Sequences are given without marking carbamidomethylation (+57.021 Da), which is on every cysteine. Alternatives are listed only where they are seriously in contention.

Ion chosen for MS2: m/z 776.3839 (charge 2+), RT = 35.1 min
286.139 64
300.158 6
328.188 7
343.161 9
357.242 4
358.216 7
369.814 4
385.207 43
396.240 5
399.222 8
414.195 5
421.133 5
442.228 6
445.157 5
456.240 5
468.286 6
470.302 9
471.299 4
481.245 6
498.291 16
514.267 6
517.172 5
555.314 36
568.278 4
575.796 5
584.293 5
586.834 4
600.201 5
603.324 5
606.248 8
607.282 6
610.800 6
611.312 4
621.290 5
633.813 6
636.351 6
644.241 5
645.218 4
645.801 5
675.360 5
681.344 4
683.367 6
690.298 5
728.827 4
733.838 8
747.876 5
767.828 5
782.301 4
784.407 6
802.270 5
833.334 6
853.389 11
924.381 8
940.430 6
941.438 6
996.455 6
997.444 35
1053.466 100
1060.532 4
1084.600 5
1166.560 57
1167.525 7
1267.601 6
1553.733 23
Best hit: DAVVLGGSTDNEFVK isolated at M+1 [0.35] or DAVVLGGSTDN(deam)EFVK [0.30]
Precursor neutral mass: 1550.753 Da (M+1 peak)
Peaks accounted for (first sequence):
b3: 286.139
b4: 385.207
b5: 498.291
b6: 555.314
b8-H2O: 681.344
y9: 996.455
y10: 1053.466
y11: 1166.560

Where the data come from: Sample species: Brucella abortus. The sample: material: cell lysate; extract: Strep-tag affinity pull-down of MpcA (MagStrep XT beads). Peptides were generated by digestion with trypsin. Analysis was carried out on timsTOF Pro.